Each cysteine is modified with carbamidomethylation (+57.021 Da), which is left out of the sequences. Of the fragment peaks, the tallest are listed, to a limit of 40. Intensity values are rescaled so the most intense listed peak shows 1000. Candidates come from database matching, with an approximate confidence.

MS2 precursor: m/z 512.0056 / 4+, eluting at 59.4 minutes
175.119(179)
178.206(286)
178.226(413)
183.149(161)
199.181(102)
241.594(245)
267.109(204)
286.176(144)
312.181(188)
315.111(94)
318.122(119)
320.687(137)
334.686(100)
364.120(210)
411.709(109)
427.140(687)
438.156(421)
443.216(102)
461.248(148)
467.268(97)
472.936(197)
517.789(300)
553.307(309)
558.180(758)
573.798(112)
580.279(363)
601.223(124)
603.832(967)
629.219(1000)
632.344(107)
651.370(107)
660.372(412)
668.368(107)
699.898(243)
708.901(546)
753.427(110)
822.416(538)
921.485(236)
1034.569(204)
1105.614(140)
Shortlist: {"HECMAPLTALVK(gg)HMHR": "99%"}
Monoisotopic mass: 2043.9917 Da; Precursor error: +0.8 ppm; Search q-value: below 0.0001; Protein: DNA-dependent protein kinase catalytic subunit (PRKDC, P78527); Residues: 2091-2106; Measured neutral mass: 2043.993 Da
Annotation: 175.119 -> y1 | 267.109 -> b2 | 286.176 -> int LTA | 312.181 -> y2 | 315.111 -> b5 2+ | 411.709 -> y5 2+ | 427.140 -> b3 | 443.216 -> y3 | 461.248 -> y6 2+ | 472.936 -> y11 3+ | 517.789 -> y7 2+ | 553.307 -> y8 2+ | 558.180 -> b4 | 580.279 -> y4 | 601.223 -> a5 | 603.832 -> y9 2+ | 629.219 -> b5 | 651.370 -> y10-H2O 2+ | 660.372 -> y10 2+ | 699.898 -> y11-H2O 2+ | 708.901 -> y11 2+ | 822.416 -> y5 | 921.485 -> y6 | 1034.569 -> y7 | 1105.614 -> y8

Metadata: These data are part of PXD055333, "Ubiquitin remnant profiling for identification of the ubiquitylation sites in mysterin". The origin of the sample is Homo sapiens. Sample conditions: strain: HEK293T; material: cells; genotype: mysterin RING finger mutant (H4014N) overexpression; extract: K-ε-GG ubiquitin remnant peptide enrichment. Protein cleavage by trypsin. Mass spectrometer: Orbitrap Fusion Lumos. Fragmentation method: HCD.